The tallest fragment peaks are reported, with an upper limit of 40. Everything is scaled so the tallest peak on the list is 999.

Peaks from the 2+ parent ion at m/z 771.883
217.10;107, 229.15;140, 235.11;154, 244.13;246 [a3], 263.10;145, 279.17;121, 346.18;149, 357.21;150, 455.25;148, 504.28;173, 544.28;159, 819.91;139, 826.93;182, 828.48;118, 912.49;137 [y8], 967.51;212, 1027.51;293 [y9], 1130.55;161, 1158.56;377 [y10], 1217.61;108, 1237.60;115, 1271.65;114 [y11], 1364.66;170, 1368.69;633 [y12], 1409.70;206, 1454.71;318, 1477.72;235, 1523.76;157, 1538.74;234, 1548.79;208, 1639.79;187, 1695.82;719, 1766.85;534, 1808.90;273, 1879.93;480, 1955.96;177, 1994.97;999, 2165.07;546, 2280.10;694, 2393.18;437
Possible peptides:
  SSPLMDYAVFDVAK (90%)
Calculated monoisotopic mass: 1541.7436 Da
Share of listed intensity explained: 17%
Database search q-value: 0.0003
Protein match: Aminopeptidase NAALADL1 (NEMVEDRAFT_v1g204601, A7RZU2)
Location: 526-539
Organism: Nematostella vectensis
Observed mass: 1541.751 Da
Stretches of unproven order: Y7-K14

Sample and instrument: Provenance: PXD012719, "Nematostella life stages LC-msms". Species sampled: Nematostella vectensis. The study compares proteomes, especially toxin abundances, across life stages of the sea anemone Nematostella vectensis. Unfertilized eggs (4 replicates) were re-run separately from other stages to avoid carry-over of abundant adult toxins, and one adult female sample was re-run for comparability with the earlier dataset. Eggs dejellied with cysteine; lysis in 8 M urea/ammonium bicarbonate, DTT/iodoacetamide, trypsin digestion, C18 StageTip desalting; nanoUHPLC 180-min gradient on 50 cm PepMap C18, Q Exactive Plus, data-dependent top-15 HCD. The proteins were cleaved with trypsin. Note that fragments of known charge are reported as if singly charged.